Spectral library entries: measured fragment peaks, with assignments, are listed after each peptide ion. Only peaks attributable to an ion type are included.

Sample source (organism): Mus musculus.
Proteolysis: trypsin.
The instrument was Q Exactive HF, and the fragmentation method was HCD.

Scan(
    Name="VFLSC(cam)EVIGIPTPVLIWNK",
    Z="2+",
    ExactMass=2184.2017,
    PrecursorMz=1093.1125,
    peaks=[(247.144,17,"b_2"),(248.070,7,"SC(cam) internal"),(261.158,6,"y_2"),(310.214,6,"PVL internal"),(377.113,9,"SC(cam)E internal"),(389.149,10,"C(cam)EV internal"),(395.230,10,"PTPV internal"),(423.297,5,"PVLI internal"),(447.236,33,"y_3"),(476.182,14,"SC(cam)EV internal"),(490.199,5,"LSC(cam)E internal"),(508.314,11,"PTPVL internal"),(560.320,16,"y_4"),(609.379,5,"PVLIW internal"),(621.398,13,"PTPVLI internal"),(673.405,13,"y_5"),(708.341,7,"a_6"),(736.336,18,"b_6"),(817.391,6,"b_7-H2O"),(835.402,15,"b_7"),(869.524,26,"y_7"),(948.488,7,"b_8"),(1005.506,17,"b_9"),(1049.612,9,"y_9-H2O"),(1067.627,100,"y_9"),(1180.710,15,"y_10"),(1237.732,58,"y_11"),(1350.819,35,"y_12"),(1449.887,11,"y_13")]
)
Confidence: firm, 99%

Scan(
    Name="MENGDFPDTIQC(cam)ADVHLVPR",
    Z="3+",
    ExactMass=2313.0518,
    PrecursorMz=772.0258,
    peaks=[(175.119,35,"y_1"),(272.172,87,"y_2"),(296.125,33,"PDT-H2O internal"),(311.195,26,"y_5++"),(314.135,34,"PDT internal"),(371.241,43,"y_3"),(484.324,45,"y_4"),(589.298,37,"y_10-NH3++"),(621.385,59,"y_5"),(720.452,72,"y_6"),(835.477,63,"y_7"),(906.517,45,"y_8"),(1066.549,100,"y_9"),(1177.586,22,"y_10-NH3"),(1194.605,88,"y_10")]
)
Confidence: firm, 99%

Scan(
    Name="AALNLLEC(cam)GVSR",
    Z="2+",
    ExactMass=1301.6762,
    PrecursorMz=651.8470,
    peaks=[(143.082,12,"b_2"),(175.119,11,"y_1"),(185.129,4,"AL internal"),(200.140,9,"LN-CO internal"),(228.135,30,"LN internal"),(243.134,13,"LE internal"),(256.166,14,"b_3"),(262.152,10,"y_2"),(299.172,12,"ALN internal"),(341.219,12,"LNL internal"),(353.183,9,"b_4-NH3"),(370.209,18,"b_4"),(412.257,5,"ALNL internal"),(418.242,11,"y_4"),(455.298,5,"a_5"),(466.267,8,"b_5-NH3"),(483.293,11,"b_5"),(515.262,6,"y_9-H2O++"),(578.273,36,"y_5"),(689.305,9,"y_6-H2O"),(707.315,83,"y_6"),(820.399,100,"y_7"),(933.484,45,"y_8"),(1030.504,8,"y_9-NH3"),(1047.527,48,"y_9"),(1160.605,8,"y_10")]
)
Confidence: firm, 99%